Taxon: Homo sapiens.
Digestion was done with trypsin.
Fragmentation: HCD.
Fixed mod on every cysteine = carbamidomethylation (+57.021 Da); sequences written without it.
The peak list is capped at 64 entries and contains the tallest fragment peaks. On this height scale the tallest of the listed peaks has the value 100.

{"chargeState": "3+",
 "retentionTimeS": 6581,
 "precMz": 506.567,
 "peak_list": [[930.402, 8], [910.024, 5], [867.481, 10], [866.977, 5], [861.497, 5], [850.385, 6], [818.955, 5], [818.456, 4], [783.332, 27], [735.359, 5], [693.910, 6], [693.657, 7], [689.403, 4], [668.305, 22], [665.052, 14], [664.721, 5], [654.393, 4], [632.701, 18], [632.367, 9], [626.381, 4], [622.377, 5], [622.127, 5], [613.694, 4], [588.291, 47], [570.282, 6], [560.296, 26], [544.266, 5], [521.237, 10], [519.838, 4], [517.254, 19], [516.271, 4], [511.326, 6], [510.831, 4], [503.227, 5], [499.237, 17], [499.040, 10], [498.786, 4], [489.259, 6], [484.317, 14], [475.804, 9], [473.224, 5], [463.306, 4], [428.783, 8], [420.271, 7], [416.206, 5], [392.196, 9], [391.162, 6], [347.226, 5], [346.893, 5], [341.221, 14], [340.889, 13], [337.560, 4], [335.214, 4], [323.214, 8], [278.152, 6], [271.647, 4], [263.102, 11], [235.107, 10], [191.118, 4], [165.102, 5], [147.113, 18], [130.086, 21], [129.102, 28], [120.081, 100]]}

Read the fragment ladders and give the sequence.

The neutral mass of the precursor (m/z 506.567, 3+) is 1516.679 Da.

The y series goes from the C-terminus, and its starting value is water plus a proton (19.018):
y1 147.113: +128.095 = K
y2 278.152: +131.039 = M
y3 392.196: +114.044 = N
y4 521.237: +129.041 = E
y5 668.305: +147.068 = F
y6 783.332: +115.027 = D
y7 930.402: +147.070 = F
What remains between the final y ion and the whole peptide (MH+)? 587.28 = a gap that this step does not resolve

b series (read from the N-terminus; start 1.007, a proton):
b(n) 416.206: +415.199 = a gap that this step does not resolve
b(n) 517.254: +101.048 = T
b(n) 588.291: +71.037 = A
b(n) 735.359: +147.068 = F
b(n) 850.385: +115.026 = D

That gives (415.199 Da)TAFDFENMK; these steps do not settle the rest.

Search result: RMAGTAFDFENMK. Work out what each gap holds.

RMAG accounts for the 415.199 gap (calc. 415.200).
The peptide's calculated mass is 1516.680 Da.

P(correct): 0.99
Ion assignments:
- 120.081: Imm-F
- 588.291: b6+
- 129.102: y1-H2O+
- 783.332: y6+
- 560.296: a6+
- 668.305: y5+
- 130.086: y1-NH3+
- 517.254: b5+
- 147.113: y1+
- 263.102: int. FD
- 235.107: int. FD-CO
- 521.237: y4+
- 392.196: y3+
- 930.402: y7+
- 850.385: b8+
- 278.152: y2+
- 391.162: int. FEN
- 570.282: b6-H2O+
- 489.259: a5+
- 416.206: b4+
- 503.227: y4-H2O+
- 735.359: b7+